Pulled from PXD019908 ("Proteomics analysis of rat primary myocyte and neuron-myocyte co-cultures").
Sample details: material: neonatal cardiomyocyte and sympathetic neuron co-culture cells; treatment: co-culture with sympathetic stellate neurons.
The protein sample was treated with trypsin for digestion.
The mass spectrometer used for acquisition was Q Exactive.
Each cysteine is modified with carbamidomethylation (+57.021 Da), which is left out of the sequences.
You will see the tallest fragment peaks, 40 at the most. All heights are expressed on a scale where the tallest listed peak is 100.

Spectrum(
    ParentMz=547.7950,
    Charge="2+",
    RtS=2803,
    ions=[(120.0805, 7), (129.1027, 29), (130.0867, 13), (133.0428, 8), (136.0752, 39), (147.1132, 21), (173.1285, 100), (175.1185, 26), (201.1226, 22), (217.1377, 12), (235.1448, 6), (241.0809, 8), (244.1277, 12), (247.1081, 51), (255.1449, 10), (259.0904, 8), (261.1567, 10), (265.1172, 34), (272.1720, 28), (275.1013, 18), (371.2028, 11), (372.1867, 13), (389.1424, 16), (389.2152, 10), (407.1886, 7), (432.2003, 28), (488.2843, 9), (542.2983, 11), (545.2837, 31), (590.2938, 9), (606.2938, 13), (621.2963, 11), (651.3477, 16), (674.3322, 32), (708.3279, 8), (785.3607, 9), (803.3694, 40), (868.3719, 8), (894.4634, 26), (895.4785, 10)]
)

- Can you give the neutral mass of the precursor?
  Multiplying (m/z − 1.00728) by 2 gives a neutral mass of 1093.575 Da.

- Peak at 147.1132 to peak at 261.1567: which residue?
  Gap of 114.0435 observed, consistent with residue mass 114.0429 for asparagine (N).

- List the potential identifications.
  SISGVYVQNK
Reliability: confident, 99%

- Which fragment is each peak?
    147.1132 y1
  261.1567 y2
  389.2152 y3
  488.2843 y4
  651.3477 y5
  894.4634 y8
  201.1226 b2
  129.1027 y1-H2O
  130.0867 y1-NH3
  244.1277 y2-NH3
  371.2028 y3-H2O
  372.1867 y3-NH3
  173.1285 a2
  136.0752 Imm-Y
Further peaks fit a co-eluting peptide: EYEELCPR/2 at m/z 548.24, with y1 175.1185, y2 272.1720, y3 432.2003, y4 545.2837, y5 674.3322, y6 803.3694